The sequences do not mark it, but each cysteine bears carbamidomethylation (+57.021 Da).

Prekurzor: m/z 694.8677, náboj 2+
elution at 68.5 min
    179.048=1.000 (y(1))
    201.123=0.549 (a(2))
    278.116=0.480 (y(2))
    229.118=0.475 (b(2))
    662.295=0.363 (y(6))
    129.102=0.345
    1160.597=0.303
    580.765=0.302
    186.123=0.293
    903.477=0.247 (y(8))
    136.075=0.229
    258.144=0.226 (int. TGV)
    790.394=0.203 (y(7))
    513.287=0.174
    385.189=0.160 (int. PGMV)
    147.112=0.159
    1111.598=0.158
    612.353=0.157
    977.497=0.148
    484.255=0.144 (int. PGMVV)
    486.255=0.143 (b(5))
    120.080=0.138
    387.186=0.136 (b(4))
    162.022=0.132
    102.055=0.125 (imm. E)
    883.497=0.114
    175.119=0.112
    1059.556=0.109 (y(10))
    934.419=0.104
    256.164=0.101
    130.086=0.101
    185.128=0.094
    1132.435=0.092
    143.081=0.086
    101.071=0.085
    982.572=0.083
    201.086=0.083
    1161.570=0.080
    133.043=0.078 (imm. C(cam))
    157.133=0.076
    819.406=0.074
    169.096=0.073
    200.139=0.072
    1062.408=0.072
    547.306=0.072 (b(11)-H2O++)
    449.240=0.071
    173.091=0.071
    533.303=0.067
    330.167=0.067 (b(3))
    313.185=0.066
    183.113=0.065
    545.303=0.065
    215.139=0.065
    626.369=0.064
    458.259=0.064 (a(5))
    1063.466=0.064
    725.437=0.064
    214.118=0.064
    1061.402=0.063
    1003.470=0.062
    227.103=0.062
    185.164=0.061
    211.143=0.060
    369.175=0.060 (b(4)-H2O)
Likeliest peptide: VETGVIKPGMVVC
Probability: 0.99
Monoisotopic mass: 1387.7203 Da
Matched intensity: 48%
Bond coverage: 8 of 12
Termini: one end was not made by the enzyme
Stretches of unproven order: V1-E2, P8-V11

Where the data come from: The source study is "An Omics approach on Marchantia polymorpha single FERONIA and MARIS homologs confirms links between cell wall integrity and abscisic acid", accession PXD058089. Taxonomy: Marchantia polymorpha. Sample conditions: run type: fraction series; material: thallus with rhizoids; pooled conditions: Tak-1, Tak-2, Mpfer-1, Mpmri-1; extract: strong cation exchange fractionation; fraction: SCX fraction 5. Enzymatic digestion was performed using trypsin. MS2 spectra: HCD, acquired on Q Exactive Plus.